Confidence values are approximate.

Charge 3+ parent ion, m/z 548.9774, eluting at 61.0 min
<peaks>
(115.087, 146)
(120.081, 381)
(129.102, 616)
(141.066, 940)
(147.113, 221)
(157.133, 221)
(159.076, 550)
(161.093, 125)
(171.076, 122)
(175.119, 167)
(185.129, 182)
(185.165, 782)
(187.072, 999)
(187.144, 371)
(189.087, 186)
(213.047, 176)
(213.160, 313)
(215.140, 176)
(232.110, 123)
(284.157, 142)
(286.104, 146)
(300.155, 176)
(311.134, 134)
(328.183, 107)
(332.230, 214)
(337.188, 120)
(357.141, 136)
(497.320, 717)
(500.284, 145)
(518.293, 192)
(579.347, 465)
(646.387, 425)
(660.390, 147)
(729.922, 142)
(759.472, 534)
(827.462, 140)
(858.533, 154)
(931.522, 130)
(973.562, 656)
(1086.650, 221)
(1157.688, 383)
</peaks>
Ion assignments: 147.113 y1 +K, 332.230 y3 +GK, 518.293 y5 +AD, 646.387 y6 +K, 759.472 y7 +L, 858.533 y8 +V, 973.562 y9 +D, 1086.650 y10 +L, 1157.688 y11 +A, 579.347 y11++, 187.072 b2 +AD, 129.102 y1-H2O, 500.284 y5-H2O, 357.141 b4-H2O, 159.076 a2, 157.133 int(LA-CO), 161.093 int(ST-CO), 171.076 int(ST-H2O), 185.129 int(LA), 185.165 int(VL-CO), 187.144 int(TL-CO), 189.087 int(ST), 213.160 int(VL), 215.140 int(TL), 300.155 int(ALD)
First choice: ADSTLALDVLKADGKK (0.99)
PTMs: none | Elemental formula: C71H125N19O25 | Calculated mass: 1643.9094 Da | Mass error: +0.6 ppm | Share of listed intensity explained: 69% | Bonds covered: 10 of 15 | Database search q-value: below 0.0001 | From protein: Large ribosomal subunit protein uL4 (rplD, A0A4Y4B138) | Stretches of unproven order: A1-D2, S3-L5, A12-D13, G14-K15

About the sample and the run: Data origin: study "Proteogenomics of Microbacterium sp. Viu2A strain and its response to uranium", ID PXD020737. The sample was obtained from Microbacterium sp. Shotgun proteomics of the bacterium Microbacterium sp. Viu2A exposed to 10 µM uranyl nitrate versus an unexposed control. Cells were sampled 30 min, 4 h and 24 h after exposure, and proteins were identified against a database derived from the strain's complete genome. Sample details: strain: Viu2A. enzyme=trypsin. MS instrument: Q Exactive HF.